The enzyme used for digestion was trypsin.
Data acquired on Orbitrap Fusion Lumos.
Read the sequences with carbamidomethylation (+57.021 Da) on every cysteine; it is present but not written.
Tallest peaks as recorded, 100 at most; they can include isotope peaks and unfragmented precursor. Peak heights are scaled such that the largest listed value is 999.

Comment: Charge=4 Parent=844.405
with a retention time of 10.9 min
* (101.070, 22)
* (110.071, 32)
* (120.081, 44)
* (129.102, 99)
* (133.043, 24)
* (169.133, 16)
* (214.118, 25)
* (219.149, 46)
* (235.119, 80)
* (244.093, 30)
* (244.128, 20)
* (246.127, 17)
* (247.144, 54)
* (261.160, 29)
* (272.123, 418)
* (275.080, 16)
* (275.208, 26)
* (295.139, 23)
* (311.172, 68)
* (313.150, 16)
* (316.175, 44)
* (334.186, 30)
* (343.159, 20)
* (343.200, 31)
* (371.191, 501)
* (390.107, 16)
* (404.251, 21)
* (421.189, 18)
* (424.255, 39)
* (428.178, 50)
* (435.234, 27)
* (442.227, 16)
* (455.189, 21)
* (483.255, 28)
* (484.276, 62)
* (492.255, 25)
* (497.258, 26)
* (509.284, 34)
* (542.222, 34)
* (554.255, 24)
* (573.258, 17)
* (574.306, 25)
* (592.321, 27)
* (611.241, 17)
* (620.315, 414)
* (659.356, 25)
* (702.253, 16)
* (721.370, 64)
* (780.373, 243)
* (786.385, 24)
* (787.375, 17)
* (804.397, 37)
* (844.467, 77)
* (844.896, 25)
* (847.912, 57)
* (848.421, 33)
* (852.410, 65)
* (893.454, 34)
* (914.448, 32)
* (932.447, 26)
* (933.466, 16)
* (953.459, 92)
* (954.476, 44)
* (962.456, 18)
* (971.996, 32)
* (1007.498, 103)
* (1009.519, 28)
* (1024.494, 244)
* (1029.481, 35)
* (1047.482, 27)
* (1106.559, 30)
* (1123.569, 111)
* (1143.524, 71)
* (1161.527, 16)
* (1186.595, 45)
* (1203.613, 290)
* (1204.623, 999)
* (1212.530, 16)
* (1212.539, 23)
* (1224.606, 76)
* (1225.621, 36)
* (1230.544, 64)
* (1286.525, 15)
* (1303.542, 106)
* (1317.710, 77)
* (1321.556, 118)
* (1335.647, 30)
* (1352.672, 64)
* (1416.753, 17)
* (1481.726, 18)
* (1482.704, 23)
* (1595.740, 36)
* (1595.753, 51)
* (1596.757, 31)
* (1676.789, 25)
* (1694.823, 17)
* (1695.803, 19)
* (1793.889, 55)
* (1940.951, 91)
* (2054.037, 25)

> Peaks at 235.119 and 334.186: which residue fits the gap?
Difference 99.067, in line with valine (V) (residue mass 99.068).

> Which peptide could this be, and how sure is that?
1. HPVTGQPSQDNCIFVVNEQTVATMTSEEKK 95%

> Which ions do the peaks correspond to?
101.070 = imm. Q | 110.071 = imm. H | 120.081 = imm. F | 129.102 = y1-H2O | 133.043 = imm. C(cam) | 235.119 = b2 | 275.208 = y2 | 295.139 = QPS-H2O internal | 313.150 = QPS internal | 316.175 = b3-H2O | 334.186 = b3 | 343.159 = VNE internal | 390.107 = DNC internal | 404.251 = y3 | 421.189 = CIF internal | 428.178 = PSQD internal | 435.234 = b4 | 442.227 = VVNE internal | 483.255 = PVTGQ internal | 492.255 = b5 | 542.222 = PSQDN internal | 592.321 = a6 | 620.315 = b6 | 702.253 = PSQDNC internal | 721.370 = y6 | 786.385 = b8-H2O | 787.375 = b8-NH3 | 804.397 = b8 | 847.912 = y15++ | 848.421 = y15++ M+1 | 852.410 = y7 | 914.448 = b9-H2O | 932.447 = b9 | 953.459 = y8 | 1024.494 = y9 | 1029.481 = b10-H2O | 1047.482 = b10 | 1123.569 = y10 | 1143.524 = b11-H2O | 1161.527 = b11 | 1224.606 = y11 | 1303.542 = b12-H2O | 1321.556 = b12 | 1335.647 = y12-NH3 | 1352.672 = y12 | 1481.726 = y13 | 1595.753 = y14 | 1596.757 = y14 M+1 | 1694.823 = y15 | 1793.889 = y16 | 1940.951 = y17 | 2054.037 = y18

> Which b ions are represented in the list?
b2, b3, b4, b5, b6, b8, b9, b10, b11 and b12.

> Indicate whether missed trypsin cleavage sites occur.
It contains 1, located after K29.